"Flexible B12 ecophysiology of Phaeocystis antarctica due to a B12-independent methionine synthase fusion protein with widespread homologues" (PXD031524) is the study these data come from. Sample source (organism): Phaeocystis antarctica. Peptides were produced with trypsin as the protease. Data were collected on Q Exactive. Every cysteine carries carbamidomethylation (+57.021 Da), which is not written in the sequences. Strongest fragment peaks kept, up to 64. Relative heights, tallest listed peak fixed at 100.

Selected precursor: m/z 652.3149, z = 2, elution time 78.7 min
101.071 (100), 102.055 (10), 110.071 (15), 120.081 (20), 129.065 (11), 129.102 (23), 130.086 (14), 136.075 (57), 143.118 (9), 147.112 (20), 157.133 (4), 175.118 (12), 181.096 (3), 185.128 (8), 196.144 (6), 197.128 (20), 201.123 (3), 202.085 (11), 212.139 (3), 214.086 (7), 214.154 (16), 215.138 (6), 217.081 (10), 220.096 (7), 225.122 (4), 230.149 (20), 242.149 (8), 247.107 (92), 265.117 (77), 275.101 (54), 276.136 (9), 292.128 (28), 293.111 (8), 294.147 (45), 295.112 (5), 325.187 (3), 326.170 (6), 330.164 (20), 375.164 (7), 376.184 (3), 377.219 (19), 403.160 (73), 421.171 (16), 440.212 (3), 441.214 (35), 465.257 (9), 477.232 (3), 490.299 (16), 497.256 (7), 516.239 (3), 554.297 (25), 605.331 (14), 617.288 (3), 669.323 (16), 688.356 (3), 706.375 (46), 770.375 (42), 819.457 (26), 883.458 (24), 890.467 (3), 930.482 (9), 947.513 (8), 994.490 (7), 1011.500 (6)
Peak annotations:
Imm-Q: 101.071
a(1): 102.055
Imm-F: 120.081
y(1)-H2O: 129.102
y(1)-NH3: 130.086
Imm-Y: 136.075
y(1): 147.112
internal IT-H2O: 197.128
internal QI-CO: 214.154
internal IT: 215.138
internal TD: 217.081
y(2)-CH4SO: 230.149
internal QI: 242.149
a(2): 265.117
b(2)-H2O: 275.101
y(2)-H2O: 276.136
internal YQ: 292.128
b(2): 293.111
y(2): 294.147
internal FM(+15.99): 295.112
internal ITD: 330.164
internal DLF: 376.184
y(3)-CH4SO: 377.219
b(3)-H2O: 403.160
b(3): 421.171
y(3): 441.214
internal TDLF: 477.232
y(4)-CH4SO: 490.299
y(8)-H2O++: 497.256
b(4)-H2O: 516.239
y(4): 554.297
y(5)-CH4SO: 605.331
b(5)-H2O: 617.288
y(5): 669.323
y(6)-CH4SO: 706.375
y(6): 770.375
y(7)-CH4SO: 819.457
y(7): 883.458
y(8)-CH4SO: 947.513
y(8)-NH3: 994.490
y(8): 1011.500
Rank 1: EYQITDLFM(+15.99)K, probability 99%
PTMs: oxidation on M9
Formula: C59H90N12O19S
Calculated mass: 1302.6166 Da
Precursor error: -1.0 ppm
Intensity explained: 80%
Order taken from the database: E1-Y2